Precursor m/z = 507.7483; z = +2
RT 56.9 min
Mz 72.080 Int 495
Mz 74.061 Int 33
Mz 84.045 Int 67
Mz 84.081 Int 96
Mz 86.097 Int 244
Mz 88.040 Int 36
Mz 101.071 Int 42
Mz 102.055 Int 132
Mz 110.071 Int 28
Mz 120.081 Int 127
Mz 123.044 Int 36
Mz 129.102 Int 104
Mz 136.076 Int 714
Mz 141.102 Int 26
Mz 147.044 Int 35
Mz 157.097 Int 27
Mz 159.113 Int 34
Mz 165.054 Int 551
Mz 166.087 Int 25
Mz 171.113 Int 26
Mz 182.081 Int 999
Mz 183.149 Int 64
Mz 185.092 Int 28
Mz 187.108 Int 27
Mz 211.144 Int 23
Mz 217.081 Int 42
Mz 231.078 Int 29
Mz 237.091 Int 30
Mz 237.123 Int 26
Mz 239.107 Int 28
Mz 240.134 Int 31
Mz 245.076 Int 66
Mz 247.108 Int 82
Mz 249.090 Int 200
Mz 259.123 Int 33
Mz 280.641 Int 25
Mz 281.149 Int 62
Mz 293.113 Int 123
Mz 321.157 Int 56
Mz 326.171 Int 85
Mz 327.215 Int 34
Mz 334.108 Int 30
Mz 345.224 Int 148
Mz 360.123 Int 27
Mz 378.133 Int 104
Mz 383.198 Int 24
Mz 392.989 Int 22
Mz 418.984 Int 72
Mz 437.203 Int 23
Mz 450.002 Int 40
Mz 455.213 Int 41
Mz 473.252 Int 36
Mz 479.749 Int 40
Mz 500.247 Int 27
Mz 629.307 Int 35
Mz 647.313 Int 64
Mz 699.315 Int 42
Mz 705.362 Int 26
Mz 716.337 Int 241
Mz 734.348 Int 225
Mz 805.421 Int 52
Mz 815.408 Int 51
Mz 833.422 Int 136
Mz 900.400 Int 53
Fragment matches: 182.08 -> y_1 +Y, 281.15 -> y_2 +V, 500.25 -> b_5, 647.31 -> b_6 +F, 734.35 -> b_7 +S, 833.42 -> b_8 +V, 240.13 -> b_2-NH3, 629.31 -> b_6-H2O, 716.34 -> b_7-H2O, 815.41 -> b_8-H2O, 805.42 -> a_8, 159.11 -> internal-SV-CO, 187.11 -> internal-SV, 72.08 -> imm V, 84.05 -> imm E-H2O, 84.08 -> imm K-NH3, 101.07 -> imm Q, 102.06 -> imm E, 120.08 -> imm F, 136.08 -> imm Y
Putative peptide: KQGEGFSVY, 99%
Molecular formula: C46H67N11O15
Calculated mass: 1013.4818 Da
Bond coverage: 4 of 8
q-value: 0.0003
Protein: Dystrophia myotonica WD repeat-containing protein (DMWD, Q09019)
Location: 258-266

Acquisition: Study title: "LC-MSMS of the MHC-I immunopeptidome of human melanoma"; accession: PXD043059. The sample was taken from Homo sapiens. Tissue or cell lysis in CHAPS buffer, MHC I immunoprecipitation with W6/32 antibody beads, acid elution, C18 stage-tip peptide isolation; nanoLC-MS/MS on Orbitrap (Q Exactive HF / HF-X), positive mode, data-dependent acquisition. Recorded for this sample: extract: MHC class I immunoprecipitated peptides. The peptides went into the measurement without being digested by a protease.